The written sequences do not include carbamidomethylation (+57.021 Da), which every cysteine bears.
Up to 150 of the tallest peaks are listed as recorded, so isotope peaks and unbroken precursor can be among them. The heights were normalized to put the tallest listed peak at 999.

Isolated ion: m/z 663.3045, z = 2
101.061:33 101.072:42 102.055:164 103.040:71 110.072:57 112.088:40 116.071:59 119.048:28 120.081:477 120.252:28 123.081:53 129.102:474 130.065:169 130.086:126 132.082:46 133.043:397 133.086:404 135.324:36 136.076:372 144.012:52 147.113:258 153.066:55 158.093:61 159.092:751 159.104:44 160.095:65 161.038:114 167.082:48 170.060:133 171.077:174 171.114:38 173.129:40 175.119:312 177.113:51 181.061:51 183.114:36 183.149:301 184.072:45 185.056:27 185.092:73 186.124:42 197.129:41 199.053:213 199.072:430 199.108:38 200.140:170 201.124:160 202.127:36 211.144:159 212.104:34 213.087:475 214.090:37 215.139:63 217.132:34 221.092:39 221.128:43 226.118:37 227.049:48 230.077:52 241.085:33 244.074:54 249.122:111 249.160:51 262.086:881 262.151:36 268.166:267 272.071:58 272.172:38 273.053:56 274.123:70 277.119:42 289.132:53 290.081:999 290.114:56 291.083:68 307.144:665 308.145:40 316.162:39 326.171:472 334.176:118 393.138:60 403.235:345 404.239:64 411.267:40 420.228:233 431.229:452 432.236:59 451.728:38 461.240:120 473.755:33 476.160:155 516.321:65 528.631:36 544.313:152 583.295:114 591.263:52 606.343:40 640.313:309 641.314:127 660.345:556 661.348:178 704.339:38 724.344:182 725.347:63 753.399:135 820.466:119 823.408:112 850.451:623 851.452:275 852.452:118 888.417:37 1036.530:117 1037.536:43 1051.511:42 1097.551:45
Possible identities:
#1 CEWPLGYICK | 0.99
Modified residues: only the fixed ones
Formula: C60H88N14O16S2
Theoretical neutral mass: 1324.5944 Da
Precursor mass error: +0.0 ppm
Intensity explained: 50%
Bond coverage: 8 of 9
Protein match: Macrophage mannose receptor 1 (MRC1, P22897)
Residues: 478-487
Species: Homo sapiens
Precursor neutral mass: 1324.594 Da
Annotation: 147.113 = y(1), 307.144 = y(2), 420.228 = y(3), 583.295 = y(4), 640.313 = y(5), 753.399 = y(6), 850.451 = y(7), 1036.530 = y(8), 290.081 = b(2), 476.160 = b(3), 129.102 = y(1)-18, 130.086 = y(1)-17, 289.132 = y(2)-18, 290.114 = y(2)-17, 272.071 = b(2)-18, 133.043 = a(1), 262.086 = a(2), 268.166 = PLG internal, 334.176 = LGY internal, 431.229 = PLGY internal, 544.313 = PLGYI internal, 102.055 = E immonium, 136.076 = Y immonium, 159.092 = W immonium, 160.095 = W immonium 13C, 291.083 = b(2) 13C, 308.145 = y(2) 13C, 432.236 = PLGY internal 13C, 641.314 = y(5) 13C, 851.452 = y(7) 13C, 852.452 = y(7) 13C2, 1037.536 = y(8) 13C

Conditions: The specimen is from Homo sapiens. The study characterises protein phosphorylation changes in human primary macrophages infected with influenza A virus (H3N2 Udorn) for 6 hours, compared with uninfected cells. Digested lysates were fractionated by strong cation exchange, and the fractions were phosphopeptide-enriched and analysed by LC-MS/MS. Recorded for this sample: material: primary macrophages; treatment: influenza A virus infection (H3N2 Udorn); time: 6 h; extract: phosphopeptide enrichment (iron affinity); method: Q Exactive positive DDA top10 HCD, 110 min gradient. Fragmented by HCD.